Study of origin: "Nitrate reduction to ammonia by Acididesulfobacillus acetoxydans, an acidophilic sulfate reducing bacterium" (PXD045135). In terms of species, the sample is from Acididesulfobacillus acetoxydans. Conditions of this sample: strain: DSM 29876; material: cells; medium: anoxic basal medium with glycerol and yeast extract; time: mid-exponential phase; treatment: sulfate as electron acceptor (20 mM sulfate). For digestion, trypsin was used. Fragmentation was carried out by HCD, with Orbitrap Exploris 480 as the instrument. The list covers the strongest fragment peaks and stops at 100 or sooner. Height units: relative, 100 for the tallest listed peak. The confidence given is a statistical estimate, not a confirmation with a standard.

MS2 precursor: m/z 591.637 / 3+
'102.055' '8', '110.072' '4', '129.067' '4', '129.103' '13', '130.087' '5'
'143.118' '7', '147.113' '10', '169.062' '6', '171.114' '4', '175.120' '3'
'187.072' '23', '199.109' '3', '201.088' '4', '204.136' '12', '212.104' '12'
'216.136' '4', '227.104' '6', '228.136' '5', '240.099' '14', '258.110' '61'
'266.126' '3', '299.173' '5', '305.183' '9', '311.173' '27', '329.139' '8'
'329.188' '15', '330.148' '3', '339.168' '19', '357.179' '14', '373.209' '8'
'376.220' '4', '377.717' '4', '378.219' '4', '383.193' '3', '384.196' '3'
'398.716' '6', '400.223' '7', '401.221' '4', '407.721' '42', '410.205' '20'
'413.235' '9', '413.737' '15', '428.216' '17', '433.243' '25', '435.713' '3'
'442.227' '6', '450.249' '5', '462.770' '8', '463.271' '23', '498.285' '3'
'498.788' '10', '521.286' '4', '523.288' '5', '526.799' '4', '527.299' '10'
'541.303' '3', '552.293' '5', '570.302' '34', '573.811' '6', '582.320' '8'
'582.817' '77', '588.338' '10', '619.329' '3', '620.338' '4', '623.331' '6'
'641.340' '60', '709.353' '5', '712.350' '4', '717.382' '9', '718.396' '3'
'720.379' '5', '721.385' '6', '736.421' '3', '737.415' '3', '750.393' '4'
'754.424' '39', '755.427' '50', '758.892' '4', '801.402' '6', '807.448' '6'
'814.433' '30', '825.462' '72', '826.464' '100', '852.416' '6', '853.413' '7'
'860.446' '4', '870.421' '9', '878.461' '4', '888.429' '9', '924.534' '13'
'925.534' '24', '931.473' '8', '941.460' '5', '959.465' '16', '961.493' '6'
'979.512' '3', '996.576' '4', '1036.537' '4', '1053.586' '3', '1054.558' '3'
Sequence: EMLRAEASAPESKPEK
ID confidence: 0.90
Modified residues: none
Theoretical neutral mass: 1771.8774 Da
Cleavages seen: 7 of 15
Stretches of unproven order: E1-A7, S12-K13, P14-E15
Fragment annotation:
* 147.11 = y1 +K
* 373.21 = y3 +PE
* 588.34 = y5 +SK
* 717.38 = y6 +E
* 814.43 = y7 +P
* 407.72 = y7^2+
* 801.40 = b7
* 888.43 = b8 +S
* 959.47 = b9 +A
* 129.10 = y1-18
* 130.09 = y1-17
* 398.72 = y7-18^2+
* 712.35 = b6-18
* 870.42 = b8-18
* 435.71 = b8-18^2+
* 941.46 = b9-18
* 102.06 = a1
* 931.47 = a9